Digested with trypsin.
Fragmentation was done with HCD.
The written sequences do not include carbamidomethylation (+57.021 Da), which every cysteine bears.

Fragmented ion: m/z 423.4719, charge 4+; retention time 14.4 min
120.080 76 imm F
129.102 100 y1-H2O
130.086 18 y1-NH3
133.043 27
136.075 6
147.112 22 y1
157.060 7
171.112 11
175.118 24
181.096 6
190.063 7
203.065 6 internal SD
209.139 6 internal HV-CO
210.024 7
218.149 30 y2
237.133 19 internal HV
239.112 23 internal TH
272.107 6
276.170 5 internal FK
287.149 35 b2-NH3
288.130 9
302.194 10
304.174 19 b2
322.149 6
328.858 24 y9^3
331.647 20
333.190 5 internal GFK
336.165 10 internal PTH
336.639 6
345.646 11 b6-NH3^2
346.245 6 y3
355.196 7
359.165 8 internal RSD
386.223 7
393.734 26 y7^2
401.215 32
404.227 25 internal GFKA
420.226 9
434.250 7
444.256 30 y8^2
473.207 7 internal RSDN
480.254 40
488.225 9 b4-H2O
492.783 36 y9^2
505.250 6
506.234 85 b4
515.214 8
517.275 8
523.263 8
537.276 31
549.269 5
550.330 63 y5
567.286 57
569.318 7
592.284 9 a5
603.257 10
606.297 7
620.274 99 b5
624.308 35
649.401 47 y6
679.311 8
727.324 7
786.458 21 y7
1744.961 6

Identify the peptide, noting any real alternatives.
* FRSDNSPTHVGFKAK (0.99)

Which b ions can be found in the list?
b2, b4 and b5.

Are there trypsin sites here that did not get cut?
It contains 2, located after R2 and K13.